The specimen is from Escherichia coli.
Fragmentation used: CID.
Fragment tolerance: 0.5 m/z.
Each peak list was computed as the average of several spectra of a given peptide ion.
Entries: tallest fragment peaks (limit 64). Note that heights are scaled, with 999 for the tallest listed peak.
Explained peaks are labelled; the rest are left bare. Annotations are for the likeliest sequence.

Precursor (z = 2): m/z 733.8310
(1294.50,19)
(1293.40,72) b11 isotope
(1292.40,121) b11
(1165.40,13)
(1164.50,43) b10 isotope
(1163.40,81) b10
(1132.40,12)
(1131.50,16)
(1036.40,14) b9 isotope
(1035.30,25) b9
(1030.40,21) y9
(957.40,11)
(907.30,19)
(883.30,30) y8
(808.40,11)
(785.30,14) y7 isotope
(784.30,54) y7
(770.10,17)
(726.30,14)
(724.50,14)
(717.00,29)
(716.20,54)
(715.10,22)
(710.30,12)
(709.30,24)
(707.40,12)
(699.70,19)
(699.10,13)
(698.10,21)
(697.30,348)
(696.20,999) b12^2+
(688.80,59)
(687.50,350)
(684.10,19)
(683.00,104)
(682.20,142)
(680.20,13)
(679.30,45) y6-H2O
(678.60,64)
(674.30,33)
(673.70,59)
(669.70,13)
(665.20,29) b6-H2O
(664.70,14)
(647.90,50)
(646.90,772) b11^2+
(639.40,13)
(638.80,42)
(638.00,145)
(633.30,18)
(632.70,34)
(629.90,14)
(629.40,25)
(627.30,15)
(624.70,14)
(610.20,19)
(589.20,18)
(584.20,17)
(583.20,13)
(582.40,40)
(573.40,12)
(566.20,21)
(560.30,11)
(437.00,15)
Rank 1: DGYTFVSHQQEVG, 99%
Mods: none; Cleavages seen: 7 of 12; Protein: Isocitrate lyase (aceA, P0A9G6); Location: 392-404; Organism: Escherichia coli